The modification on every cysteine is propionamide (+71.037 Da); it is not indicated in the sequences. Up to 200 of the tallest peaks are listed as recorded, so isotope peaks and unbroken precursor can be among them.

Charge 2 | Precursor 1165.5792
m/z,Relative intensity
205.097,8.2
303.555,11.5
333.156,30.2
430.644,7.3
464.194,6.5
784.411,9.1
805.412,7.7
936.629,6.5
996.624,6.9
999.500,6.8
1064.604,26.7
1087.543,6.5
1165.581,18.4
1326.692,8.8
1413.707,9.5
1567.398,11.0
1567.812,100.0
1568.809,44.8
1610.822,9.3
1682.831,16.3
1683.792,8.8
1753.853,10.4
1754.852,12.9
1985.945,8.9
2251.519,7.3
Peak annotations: 1064.604: y9 | 1326.692: y11 | 1413.707: y12 | 1567.812: y14 | 784.411: y14^2 | 1682.831: y15 | 1753.853: y16 | 999.500: y18^2 | 205.097: b2 | 333.156: b3 | 464.194: b4 | 1568.809: y14 iso1 | 1754.852: y16 iso1
Putative IDs:
#1 GFQMLADPGSFDSNTFTLLLR | 0.90
Chemical formula: C105H160N26O32S
Precursor mass error: +1.1 ppm
Matched intensity: 73%
Backbone bonds with an ion: 9 of 20
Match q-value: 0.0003
Order not fixed by the main ion series: G1-F2, P8-G9, F11-D12, S13-R21

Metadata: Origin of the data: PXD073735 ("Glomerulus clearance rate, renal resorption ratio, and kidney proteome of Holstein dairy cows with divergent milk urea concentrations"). The sample is from Bos taurus. Experimental condition: strain: German Holstein; material: kidney cortex and medulla; medium: total mixed ration, 15% crude protein. The proteins were cleaved with trypsin. Data were collected on Q Exactive HF.